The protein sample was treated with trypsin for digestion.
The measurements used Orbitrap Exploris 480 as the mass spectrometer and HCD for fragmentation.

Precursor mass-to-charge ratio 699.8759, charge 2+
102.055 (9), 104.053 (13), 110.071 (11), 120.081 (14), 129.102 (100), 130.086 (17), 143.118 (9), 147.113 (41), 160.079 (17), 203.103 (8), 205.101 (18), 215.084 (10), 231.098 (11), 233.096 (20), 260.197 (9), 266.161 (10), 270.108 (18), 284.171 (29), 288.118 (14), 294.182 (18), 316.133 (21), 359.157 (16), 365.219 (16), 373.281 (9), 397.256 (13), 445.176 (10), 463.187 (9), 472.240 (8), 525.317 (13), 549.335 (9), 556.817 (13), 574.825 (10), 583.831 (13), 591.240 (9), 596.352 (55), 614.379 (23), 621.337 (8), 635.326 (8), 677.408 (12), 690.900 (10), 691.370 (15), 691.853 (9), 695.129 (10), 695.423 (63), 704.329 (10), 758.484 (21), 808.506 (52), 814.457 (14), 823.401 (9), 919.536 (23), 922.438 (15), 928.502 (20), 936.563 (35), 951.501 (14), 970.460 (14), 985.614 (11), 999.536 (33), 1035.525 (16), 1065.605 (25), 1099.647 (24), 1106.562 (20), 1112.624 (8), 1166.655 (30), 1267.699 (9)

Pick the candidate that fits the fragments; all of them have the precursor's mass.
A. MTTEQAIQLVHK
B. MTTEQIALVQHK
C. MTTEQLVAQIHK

Pick C, MTTEQLVAQIHK. b and y ions matched in the spectrum: 11 for A, 13 for B and 16 for C.

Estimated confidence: firm, 99%
Peak identities: y1-H2O = 129.102; y6 = 695.423; y5 = 596.352; y7 = 808.506; y1 = 147.113; y8 = 936.563; y10 = 1166.655; y2 = 284.171; y9 = 1065.605; y8-NH3 = 919.536; b3-H2O = 316.133; b2 = 233.096; a2 = 205.101; y1-NH3 = 130.086; int(TEQ) = 359.157; y4 = 525.317; y10²⁺ = 583.831; M immonium = 104.053; y3 = 397.256; H immonium = 110.071; int(TE) = 231.098; b2-H2O = 215.084; b6 = 704.329; y10-H2O²⁺ = 574.825; b4-H2O = 445.176; y2-H2O = 266.161; b5 = 591.240; E immonium = 102.055; y11 = 1267.699; b4 = 463.187; int(TT) = 203.103; int(TEQL) = 472.240